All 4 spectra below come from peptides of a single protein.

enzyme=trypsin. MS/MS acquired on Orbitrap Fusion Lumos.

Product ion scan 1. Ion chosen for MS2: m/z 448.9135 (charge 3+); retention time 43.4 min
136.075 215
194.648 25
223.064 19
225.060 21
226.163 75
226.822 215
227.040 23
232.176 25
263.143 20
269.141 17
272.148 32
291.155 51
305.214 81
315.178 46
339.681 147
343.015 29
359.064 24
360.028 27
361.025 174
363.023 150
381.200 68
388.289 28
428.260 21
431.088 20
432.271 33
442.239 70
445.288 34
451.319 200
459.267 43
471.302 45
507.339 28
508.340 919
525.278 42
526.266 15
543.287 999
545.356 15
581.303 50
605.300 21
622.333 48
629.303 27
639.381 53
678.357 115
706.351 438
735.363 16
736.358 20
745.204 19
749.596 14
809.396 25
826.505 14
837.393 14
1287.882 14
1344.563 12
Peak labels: 543.287 [b5]; 508.340 [y2]; 706.351 [b6]; 136.075 [Imm-Y]; 451.319 [y1]; 678.357 [a6]; 305.214 [tag ion]; 226.163 [y1++]; 442.239 [internal GRLD]; 639.381 [y3]; 315.178 [b3]; 525.278 [b5-H2O]; 272.148 [b5++]; 809.396 [a7]; 428.260 [b4]; 263.143 [b5-H2O++]; 526.266 [b5-NH3]; 837.393 [b7]
Putative peptide: TGRLDYMGK[TMTpro], probability 0.99

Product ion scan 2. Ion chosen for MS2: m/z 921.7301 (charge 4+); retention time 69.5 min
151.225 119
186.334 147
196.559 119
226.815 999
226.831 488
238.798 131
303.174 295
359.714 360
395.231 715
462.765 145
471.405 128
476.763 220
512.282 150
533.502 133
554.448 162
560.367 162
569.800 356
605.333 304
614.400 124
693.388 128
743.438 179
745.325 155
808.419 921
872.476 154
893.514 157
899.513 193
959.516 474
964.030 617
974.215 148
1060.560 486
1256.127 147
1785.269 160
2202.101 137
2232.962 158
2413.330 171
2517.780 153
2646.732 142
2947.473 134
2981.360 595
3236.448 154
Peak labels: 395.231 [b4++]; 964.030 [b11++]; 1060.560 [y10]; 959.516 [y9]; 359.714 [b3++]; 605.333 [b2]; 303.174 [y3]; 476.763 [b5++]; 899.513 [b10++]; 743.438 [y7]; 872.476 [y8]; 512.282 [b6++]; 1256.127 [b17++]; 614.400 [y6]
Putative peptide: [TMTpro]-YHLAYANVK[TMTpro]EEPEAGDDITSQ[Deamidated]EVVLGAR, probability 0.99

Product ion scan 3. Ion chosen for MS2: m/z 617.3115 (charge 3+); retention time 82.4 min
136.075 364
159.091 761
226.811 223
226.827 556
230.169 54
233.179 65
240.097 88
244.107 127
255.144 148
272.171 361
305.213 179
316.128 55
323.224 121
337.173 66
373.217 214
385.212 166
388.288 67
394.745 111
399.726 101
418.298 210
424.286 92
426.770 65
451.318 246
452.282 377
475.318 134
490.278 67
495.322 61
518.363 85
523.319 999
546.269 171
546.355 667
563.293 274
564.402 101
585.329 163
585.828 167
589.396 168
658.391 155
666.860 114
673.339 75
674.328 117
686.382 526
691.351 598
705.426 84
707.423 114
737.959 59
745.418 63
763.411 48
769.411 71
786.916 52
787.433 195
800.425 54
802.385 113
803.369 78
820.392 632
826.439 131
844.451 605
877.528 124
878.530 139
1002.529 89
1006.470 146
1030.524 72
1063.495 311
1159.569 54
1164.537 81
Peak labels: 523.319 [b2]; 159.091 [Imm-W]; 820.392 [y6]; 844.451 [b5]; 691.351 [y5]; 686.382 [b3]; 452.282 [b1]; 136.075 [Imm-Y]; 272.171 [y2]; 1063.495 [y8]; 563.293 [y4]; 373.217 [y3]; 787.433 [b4]; 305.213 [tag ion]; 546.269 [y4-NH3]; 658.391 [a3]; 255.144 [y2-NH3]; 1006.470 [y7]; 826.439 [b5-H2O]; 244.107 [internal GW]; 674.328 [y5-NH3]; 802.385 [y6-H2O]; 424.286 [a1]; 1002.529 [a6]; 1164.537 [y9]; 803.369 [y6-NH3]; 673.339 [y5-H2O]; 1030.524 [b6]; 769.411 [b4-H2O]; 337.173 [y5-H2O++]; 495.322 [a2]; 316.128 [internal WE]; 1159.569 [b7]
Putative peptide: [TMTpro]-FAYTGWEQW[Trp->Kynurenin]TPR, probability 0.90

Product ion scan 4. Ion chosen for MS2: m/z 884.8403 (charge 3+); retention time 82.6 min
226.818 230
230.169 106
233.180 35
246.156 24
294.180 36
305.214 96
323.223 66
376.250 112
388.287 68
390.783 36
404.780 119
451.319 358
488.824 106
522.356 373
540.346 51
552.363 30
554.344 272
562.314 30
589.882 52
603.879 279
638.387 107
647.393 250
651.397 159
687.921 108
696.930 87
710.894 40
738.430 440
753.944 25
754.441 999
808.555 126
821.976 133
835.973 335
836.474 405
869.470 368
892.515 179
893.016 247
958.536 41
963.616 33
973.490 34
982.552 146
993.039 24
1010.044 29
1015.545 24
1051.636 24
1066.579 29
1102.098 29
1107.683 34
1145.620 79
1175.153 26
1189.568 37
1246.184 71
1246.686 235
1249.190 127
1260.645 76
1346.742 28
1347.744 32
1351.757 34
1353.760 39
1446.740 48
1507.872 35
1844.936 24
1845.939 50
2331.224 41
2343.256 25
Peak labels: 754.441 [b9++]; 738.430 [y4]; 836.474 [b10++ M+1]; 522.356 [y2]; 869.470 [y5]; 451.319 [y1]; 835.973 [b10++]; 603.879 [b6++]; 554.344 [b5++]; 647.393 [b7++]; 893.016 [b11++ M+1]; 892.515 [b11++]; 651.397 [y3]; 982.552 [y6]; 808.555 [b2]; 404.780 [b2++]; 376.250 [b1]; 687.921 [b8-H2O++]; 638.387 [b7-H2O++]; 488.824 [b4++]; 305.214 [tag ion]; 696.930 [b8++]; 1145.620 [y7]; 1260.645 [y8]; 1845.939 [y14 M+1]; 1446.740 [y10]; 1507.872 [b9]; 1107.683 [b5]; 993.039 [b13-NH3++]; 1844.936 [y14]
Putative peptide: [TMTpro]-AK[TMTpro]PAMVSVDYLMSEAK[TMTpro], probability 0.90

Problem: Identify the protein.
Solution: Porin (Bd0459, Q6MQK7).

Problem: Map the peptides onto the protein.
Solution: TGRLDYMGK (51-59), AKPAMVSVDYLMSEAK (232-247), FAYTGWEQWTPR (263-274), YHLAYANVKEEPEAGDDITSQEVVLGAR (313-340).

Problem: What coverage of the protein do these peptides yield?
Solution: 19%, that is 65 of 347 residues.